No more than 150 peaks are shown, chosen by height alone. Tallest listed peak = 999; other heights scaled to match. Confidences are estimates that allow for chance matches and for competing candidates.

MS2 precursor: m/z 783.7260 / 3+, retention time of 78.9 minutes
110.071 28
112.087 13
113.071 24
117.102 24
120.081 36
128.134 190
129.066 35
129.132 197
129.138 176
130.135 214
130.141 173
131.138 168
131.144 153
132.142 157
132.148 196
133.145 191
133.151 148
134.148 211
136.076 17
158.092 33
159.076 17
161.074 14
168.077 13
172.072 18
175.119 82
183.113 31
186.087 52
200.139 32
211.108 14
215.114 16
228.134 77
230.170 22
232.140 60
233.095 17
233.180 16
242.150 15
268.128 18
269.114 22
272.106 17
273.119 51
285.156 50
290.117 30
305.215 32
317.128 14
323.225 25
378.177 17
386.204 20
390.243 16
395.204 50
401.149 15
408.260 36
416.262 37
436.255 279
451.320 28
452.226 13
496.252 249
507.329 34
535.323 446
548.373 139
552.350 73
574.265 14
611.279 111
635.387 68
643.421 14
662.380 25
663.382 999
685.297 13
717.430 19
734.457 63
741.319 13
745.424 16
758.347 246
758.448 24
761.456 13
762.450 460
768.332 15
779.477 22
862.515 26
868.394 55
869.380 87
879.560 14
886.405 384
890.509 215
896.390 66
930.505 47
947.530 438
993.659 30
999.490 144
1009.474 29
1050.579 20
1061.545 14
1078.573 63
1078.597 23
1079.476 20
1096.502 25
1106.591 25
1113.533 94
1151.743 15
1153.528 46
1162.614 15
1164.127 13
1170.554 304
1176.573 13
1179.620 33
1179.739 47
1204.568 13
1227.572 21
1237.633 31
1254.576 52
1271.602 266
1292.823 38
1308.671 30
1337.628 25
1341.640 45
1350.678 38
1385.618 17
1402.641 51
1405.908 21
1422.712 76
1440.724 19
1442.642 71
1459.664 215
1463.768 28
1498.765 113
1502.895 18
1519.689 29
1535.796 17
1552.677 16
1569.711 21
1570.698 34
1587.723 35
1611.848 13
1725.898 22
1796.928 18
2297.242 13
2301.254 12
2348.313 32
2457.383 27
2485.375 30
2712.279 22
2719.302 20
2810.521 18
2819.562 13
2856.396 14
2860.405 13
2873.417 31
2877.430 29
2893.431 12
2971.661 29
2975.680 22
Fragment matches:
y1 +R 175.119
y2 +G 232.140
y3 +Y 395.204
y4 +T 496.252
y5 +D 611.279
y6 +F 758.347
y7 +Q 886.405
y8 +I 999.490
y9 +N 1113.533
y10 +G 1170.554
y11 +T 1271.602
y12 +M 1402.641
y13 +G 1459.664
y14 +Q 1587.723
b1 +[+304.2071]-M 436.255
b2 +V 535.323
b3 +Q 663.382
b4 +V 762.450
b5 +Q 890.509
b6 +G 947.530
b7 +M 1078.573
b8 +T 1179.620
b10 +GN 1350.678
b11 +I 1463.768
y1-17 158.092
y2-17 215.114
y3-17 378.177
y6-17 741.319
y7-18 868.394
y7-17 869.380
y9-17 1096.502
y10-17 1153.528
y11-17 1254.576
y12-17 1385.618
y13-17 1442.642
y14-18 1569.711
y14-17 1570.698
b4-17 745.424
b6-17 930.505
b7-17 1061.545
a1 408.260
a2 507.329
a3 635.387
a4 734.457
a5 862.515
a7 1050.579
int. TG 159.076
int. GN 172.072
int. QG 186.087
int. VQ-28 200.139
int. VQ 228.134
int. MT 233.095
int. IQ 242.150
int. GMT-18 272.106
int. TGN 273.119
int. VQG 285.156
int. GMT 290.117
int. QGM 317.128
int. TGNI 386.204
immonium R-17 112.087
immonium F 120.081
immonium Y 136.076
whole tag 305.215
reporter ion 128.134
reporter ion 129.132
reporter ion 129.138
reporter ion 130.135
reporter ion 130.141
reporter ion 131.138
reporter ion 131.144
reporter ion 132.142
reporter ion 132.148
reporter ion 133.145
reporter ion 133.151
reporter ion 134.148
Best hit: [+304.2071]-MVQVQGMTGNIQFDTYGR
Confidence: very strong
Next best: -
Calculated mass: 2348.1578 Da | Error: -0.7 ppm | Intensity explained: 82% | Backbone bonds with an ion: 17 of 17 | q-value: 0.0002 | Protein: Glutamate receptor 3 (Gria3, P19492) | Position in protein: 354-371

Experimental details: The biological source of the sample is Rattus norvegicus. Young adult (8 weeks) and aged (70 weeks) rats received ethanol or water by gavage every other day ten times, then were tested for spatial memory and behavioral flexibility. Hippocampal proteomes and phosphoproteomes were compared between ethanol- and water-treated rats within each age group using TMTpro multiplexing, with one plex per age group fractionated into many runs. Recorded for this sample: material: hippocampus; time: aged (70 weeks old at start); tmt mix: ethanol gavage and water gavage rats; fraction: 8. Proteins were proteolysed with trypsin. MS used: Q Exactive HF.